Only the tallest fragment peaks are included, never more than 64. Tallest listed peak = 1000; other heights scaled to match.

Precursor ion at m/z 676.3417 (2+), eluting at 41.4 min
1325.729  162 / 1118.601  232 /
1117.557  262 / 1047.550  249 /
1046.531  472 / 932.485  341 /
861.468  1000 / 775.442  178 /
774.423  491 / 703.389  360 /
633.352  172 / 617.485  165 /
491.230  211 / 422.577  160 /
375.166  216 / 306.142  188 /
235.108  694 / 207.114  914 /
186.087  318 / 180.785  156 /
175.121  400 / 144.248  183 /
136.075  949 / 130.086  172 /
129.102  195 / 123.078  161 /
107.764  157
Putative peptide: AYANASAAMNLVR (confidence 99%)
Modified residues: none
Bond coverage: 7 of 12
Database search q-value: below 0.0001
From protein: Phospho-2-dehydro-3-deoxyheptonate aldolase AroG (aroG, O53512)
Organism: Mycobacterium tuberculosis
Neutral mass: 1350.669 Da
Annotated peaks: y1 at 175.121; y6 at 703.389; y7 at 774.423; y8 at 861.468; y9 at 932.485; y10 at 1046.531; y11 at 1117.557; b2 at 235.108; b3 at 306.142; b5 at 491.230; a2 at 207.114; int. AN at 186.087; Imm-Y at 136.075

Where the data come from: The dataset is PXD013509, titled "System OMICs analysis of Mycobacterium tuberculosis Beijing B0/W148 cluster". The sample was prepared from Mycobacterium tuberculosis. Conditions of this sample: material: cells; medium: Middlebrook 7H9 with OADC; extract: whole-cell lysate, in-gel trypsin digest. Cleaved with trypsin. Spectra from Q Exactive.